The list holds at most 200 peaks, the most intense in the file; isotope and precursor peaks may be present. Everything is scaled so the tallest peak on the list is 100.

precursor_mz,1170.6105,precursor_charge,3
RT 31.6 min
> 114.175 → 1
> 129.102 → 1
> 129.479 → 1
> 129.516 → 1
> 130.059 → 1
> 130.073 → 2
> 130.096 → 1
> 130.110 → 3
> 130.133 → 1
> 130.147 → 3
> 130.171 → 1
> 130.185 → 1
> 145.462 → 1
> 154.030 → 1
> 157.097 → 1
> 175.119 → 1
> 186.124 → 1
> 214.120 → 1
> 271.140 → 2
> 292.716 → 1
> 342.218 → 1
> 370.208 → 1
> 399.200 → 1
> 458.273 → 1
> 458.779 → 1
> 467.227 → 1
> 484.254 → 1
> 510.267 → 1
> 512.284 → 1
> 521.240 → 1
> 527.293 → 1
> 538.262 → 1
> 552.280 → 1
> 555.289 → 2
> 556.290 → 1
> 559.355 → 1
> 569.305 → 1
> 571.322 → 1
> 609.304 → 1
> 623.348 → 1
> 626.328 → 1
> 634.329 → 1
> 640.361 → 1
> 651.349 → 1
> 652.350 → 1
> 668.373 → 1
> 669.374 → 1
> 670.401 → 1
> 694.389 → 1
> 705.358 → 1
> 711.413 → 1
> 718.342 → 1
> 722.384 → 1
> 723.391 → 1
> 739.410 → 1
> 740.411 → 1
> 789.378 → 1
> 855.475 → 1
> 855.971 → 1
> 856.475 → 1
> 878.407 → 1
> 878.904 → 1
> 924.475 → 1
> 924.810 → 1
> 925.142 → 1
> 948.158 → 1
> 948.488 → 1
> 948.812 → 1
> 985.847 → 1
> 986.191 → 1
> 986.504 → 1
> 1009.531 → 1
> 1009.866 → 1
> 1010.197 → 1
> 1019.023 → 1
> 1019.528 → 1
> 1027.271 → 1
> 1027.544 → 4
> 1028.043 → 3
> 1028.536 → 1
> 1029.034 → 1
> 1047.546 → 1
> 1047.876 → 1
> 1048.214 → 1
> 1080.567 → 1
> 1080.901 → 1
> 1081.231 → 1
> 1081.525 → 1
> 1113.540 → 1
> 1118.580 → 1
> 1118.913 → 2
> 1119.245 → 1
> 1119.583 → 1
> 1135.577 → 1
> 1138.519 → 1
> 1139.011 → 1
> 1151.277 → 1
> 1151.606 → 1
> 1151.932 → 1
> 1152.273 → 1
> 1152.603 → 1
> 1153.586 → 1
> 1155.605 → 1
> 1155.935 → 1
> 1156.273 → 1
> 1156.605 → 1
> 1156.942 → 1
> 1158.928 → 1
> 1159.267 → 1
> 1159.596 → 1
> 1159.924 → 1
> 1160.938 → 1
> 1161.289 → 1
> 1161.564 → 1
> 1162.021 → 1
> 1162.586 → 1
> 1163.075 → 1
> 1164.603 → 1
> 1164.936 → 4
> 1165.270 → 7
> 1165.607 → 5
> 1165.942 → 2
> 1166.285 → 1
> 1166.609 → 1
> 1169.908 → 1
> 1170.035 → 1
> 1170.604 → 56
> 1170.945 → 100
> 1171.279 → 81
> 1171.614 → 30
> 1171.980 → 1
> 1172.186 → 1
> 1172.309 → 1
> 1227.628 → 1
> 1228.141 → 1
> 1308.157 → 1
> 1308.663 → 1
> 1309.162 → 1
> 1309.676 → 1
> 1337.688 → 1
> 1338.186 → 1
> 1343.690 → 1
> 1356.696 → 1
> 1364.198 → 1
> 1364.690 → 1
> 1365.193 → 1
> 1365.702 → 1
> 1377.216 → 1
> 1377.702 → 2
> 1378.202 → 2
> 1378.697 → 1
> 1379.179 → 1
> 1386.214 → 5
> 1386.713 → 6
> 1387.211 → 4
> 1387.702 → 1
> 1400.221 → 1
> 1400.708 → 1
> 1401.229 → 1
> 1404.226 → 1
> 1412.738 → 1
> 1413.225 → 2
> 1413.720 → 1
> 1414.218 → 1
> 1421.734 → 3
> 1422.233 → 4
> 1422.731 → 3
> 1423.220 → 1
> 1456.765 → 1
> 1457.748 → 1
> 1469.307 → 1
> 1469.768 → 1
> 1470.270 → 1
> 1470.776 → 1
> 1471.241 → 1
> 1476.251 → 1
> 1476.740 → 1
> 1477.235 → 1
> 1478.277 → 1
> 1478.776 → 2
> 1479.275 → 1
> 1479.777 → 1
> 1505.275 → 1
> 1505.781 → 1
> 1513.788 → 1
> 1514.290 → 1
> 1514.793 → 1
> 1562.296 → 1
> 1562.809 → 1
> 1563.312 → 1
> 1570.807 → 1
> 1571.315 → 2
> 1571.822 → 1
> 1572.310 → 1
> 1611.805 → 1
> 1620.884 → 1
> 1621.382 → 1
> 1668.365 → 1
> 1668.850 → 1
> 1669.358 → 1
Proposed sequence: GVNVNAIAPGYIATDNTEALRNNPERAESILAR (99%)
Modified residues: none | Chemical formula: C149H245N47O51 | Precursor error: +2.1 ppm | Intensity explained: 89% | Protein: 2-deoxy-D-gluconate 3-dehydrogenase (Celly_0409, F0RIB8) | Location: 183-215 | Protein's organism: Cellulophaga lytica | Observed mass: 3508.810 Da | Order not fixed by the main ion series: G10-Y11, I12-A13, T14-D15, T17-E18, A19-N23, P24-E25, R26-E28, S29-A32
Fragment ions: 129.102 [a2], 157.097 [b2], 175.119 [y1], 186.124 [int(VN-28)], 214.120 [int(VN)], 271.140 [b3], 342.218 [y3-17], 370.208 [b4], 399.200 [int(NVNA)], 458.273 [y8^2+], 458.779 [y8^2+ isotope], 467.227 [b5-17], 484.254 [b5], 527.293 [a6], 538.262 [b6-17], 555.289 [b6], 556.290 [b6 isotope], 559.355 [y5], 571.322 [y10^2+], 651.349 [b7-17], 652.350 [b7-17 isotope], 668.373 [b7], 669.374 [b7 isotope], 670.401 [y6-18], 711.413 [a8], 722.384 [b8-17], 723.391 [b8-17 isotope], 739.410 [b8], 740.411 [b8 isotope], 855.475 [y15^2+], 855.971 [y15^2+ isotope], 856.475 [y15^2+ 2nd isotope], 1019.023 [y18-17^2+], 1019.528 [y18-17^2+ isotope], 1027.544 [y18^2+], 1028.043 [y18^2+ isotope], 1028.536 [y18^2+ 2nd isotope], 1029.034 [y18^2+ 3rd isotope], 1080.567 [y30^3+], 1080.901 [y30^3+ isotope], 1081.231 [y30^3+ 2nd isotope], 1118.580 [y31^3+], 1118.913 [y31^3+ isotope], 1119.245 [y31^3+ 2nd isotope], 1119.583 [y31^3+ 3rd isotope], 1135.577 [y20^2+], 1151.606 [y32^3+], 1151.932 [y32^3+ isotope], 1152.273 [y32^3+ 2nd isotope], 1152.603 [y32^3+ 3rd isotope], 1162.586 [y21-17^2+], 1164.603 [precursor-18^3+], 1164.936 [precursor-17^3+], 1165.270 [precursor-17^3+ isotope], 1165.607 [precursor-17^3+ 2nd isotope], 1165.942 [precursor-17^3+ 3rd isotope], 1170.604 [precursor^3+], 1170.945 [precursor^3+ isotope], 1171.279 [precursor^3+ 2nd isotope], 1171.614 [precursor^3+ 3rd isotope], 1227.628 [y22^2+], 1228.141 [y22^2+ isotope], 1337.688 [y24^2+], 1338.186 [y24^2+ isotope], 1377.216 [y25-18^2+], 1377.702 [y25-17^2+], 1378.202 [y25-17^2+ isotope], 1378.697 [y25-17^2+ 2nd isotope], 1386.214 [y25^2+], 1386.713 [y25^2+ isotope], 1387.211 [y25^2+ 2nd isotope], 1387.702 [y25^2+ 3rd isotope], 1412.738 [y26-18^2+], 1413.225 [y26-17^2+], 1413.720 [y26-17^2+ isotope], 1414.218 [y26-17^2+ 2nd isotope], 1421.734 [y26^2+], 1422.233 [y26^2+ isotope], 1422.731 [y26^2+ 2nd isotope], 1456.765 [b15], 1469.768 [y27-17^2+], 1470.270 [y27-17^2+ isotope], 1470.776 [y27-17^2+ 2nd isotope], 1476.251 [b28^2+], 1476.740 [b28^2+ isotope], 1477.235 [b28^2+ 2nd isotope], 1478.277 [y27^2+], 1478.776 [y27^2+ isotope], 1479.275 [y27^2+ 2nd isotope], 1479.777 [y27^2+ 3rd isotope], 1505.275 [y28-17^2+], 1505.781 [y28-17^2+ isotope], 1513.788 [y28^2+], 1514.290 [y28^2+ isotope], 1514.793 [y28^2+ 2nd isotope], 1562.296 [y29-17^2+], 1562.809 [y29-17^2+ isotope], 1563.312 [y29-17^2+ 2nd isotope], 1570.807 [b16], 1571.822 [b16 isotope], 1611.805 [y30-17^2+], 1620.884 [y14-18], 1668.365 [b32^2+]

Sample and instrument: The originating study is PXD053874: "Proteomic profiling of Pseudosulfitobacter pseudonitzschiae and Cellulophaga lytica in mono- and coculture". The study covers Cellulophaga lytica and Pseudosulfitobacter pseudonitzschiae. The sample: material: cells from agar colonies; medium: RMAR agar (1.2% agar). Enzyme: trypsin. The instrument in this experiment was Orbitrap Exploris 480; ions were fragmented by HCD.